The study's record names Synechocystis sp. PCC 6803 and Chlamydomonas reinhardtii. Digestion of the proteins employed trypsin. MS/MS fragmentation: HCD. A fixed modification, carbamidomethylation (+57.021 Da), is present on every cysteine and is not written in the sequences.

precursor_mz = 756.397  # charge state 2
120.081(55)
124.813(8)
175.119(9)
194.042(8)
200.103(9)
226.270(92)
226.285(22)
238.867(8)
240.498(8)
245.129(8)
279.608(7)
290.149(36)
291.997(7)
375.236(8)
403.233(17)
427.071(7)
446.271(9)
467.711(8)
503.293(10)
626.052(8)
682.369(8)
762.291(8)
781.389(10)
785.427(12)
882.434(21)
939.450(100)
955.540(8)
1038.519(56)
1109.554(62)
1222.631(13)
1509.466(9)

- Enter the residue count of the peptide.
  The peptide has 14 residues.

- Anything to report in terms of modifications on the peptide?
  None.

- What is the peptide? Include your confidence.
  AAFLAVGTYDQTVR, probability 99%

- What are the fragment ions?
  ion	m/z
imm(F)	120.081
y1	175.119
b3	290.149
y3	375.236
b4	403.233
y4	503.293
y6	781.389
y7	882.434
y8	939.450
y9	1038.519
y10	1109.554
y11	1222.631

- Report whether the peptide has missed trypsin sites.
  No site was missed.

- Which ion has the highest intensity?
  The signal at m/z 939.450 is annotated y8: the last 8 residues (GTYDQTVR), charge 1+.